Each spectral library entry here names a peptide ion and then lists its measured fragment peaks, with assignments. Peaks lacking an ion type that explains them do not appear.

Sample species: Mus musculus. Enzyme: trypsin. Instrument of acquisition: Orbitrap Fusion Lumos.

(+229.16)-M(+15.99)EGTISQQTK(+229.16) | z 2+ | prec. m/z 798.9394
230.171 100 whole tag
376.276 38 y1
377.206 7 b1
442.251 15 b2-CH4SO
477.324 26 y2
600.321 15 b4-CH4SO
605.383 19 y3
664.320 6 b4
713.404 19 b5-CH4SO
733.445 11 y4
766.939 85 parent-CH4SO^2
820.473 20 y5
928.490 10 b7-CH4SO
933.555 16 y6
1056.551 10 b8-CH4SO
1091.626 10 y8
1220.662 8 y9
Estimated probability: 99%

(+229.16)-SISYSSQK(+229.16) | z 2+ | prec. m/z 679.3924
136.076 3 imm(Y)
230.171 100 whole tag
289.208 6 a1
317.203 16 b1
358.266 21 y1-H2O
376.277 34 y1
402.292 4 a2
412.277 11 b2-H2O
430.287 7 b2
489.325 2 a3
499.310 15 b3-H2O
504.336 4 y2
517.320 7 b3
591.367 5 y3
662.372 3 b4-H2O
767.417 2 b5
841.463 3 y5
854.449 2 b6
928.495 7 y6
1041.579 2 y7
Estimated probability: 99%

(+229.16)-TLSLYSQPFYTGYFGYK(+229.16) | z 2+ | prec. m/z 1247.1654
120.081 8 imm(F)
136.076 24 imm(Y)
201.124 4 internal-LS
216.098 4 internal-SQ
217.134 15 internal-PF-CO
230.171 88 whole tag
245.129 16 internal-PF
265.119 3 internal-YT
283.144 2 internal-FY-CO
303.223 17 a1
304.130 3 internal-YTG-H2O
311.140 3 internal-FY
322.141 7 internal-YTG
331.219 55 b1
364.188 2 internal-SLY
368.161 3 internal-GYF
376.276 32 y1
408.192 9 internal-PFY
416.307 13 a2
426.292 5 b2-H2O
444.302 45 b2
503.339 17 a3
513.324 26 b3-H2O
531.335 100 b3
539.340 16 y2
566.261 3 internal-PFYTG
596.361 40 y3
616.424 26 a4
626.408 20 b4-H2O
644.419 62 b4
743.430 23 y4
779.487 16 a5
807.482 30 b5
866.519 8 a6
876.504 16 b6-H2O
894.514 18 b6
906.493 8 y5
963.514 16 y6
994.576 7 a7
1004.561 11 b7-H2O
1022.571 15 b7
1064.561 12 y7
1227.625 4 y8
1471.748 5 y10
1472.750 8 y10 isotope
Estimated probability: 99%

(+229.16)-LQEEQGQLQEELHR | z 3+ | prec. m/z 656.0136
158.093 8 y1-NH3
175.119 86 y1
186.088 17 internal-QG
230.170 39 whole tag
240.098 10 internal-QE-H2O
241.082 23 internal-EE-H2O
243.135 8 internal-EL
258.109 12 internal-QE
259.093 9 internal-EE
295.152 13 y2-NH3
312.178 12 y2
315.260 17 a1
343.255 50 b1
425.262 26 y3
471.313 61 b2
536.296 7 y4-H2O
554.305 26 y4
572.362 17 a3
600.357 100 b3
683.347 38 y5
701.403 21 a4
729.399 50 b4
793.396 17 y6-H2O
794.382 34 y6-NH3
811.407 54 y6
857.456 29 b5
914.478 36 b6
924.492 39 y7
1014.545 12 a7
1042.538 15 b7
1109.575 15 y9
Estimated probability: 99%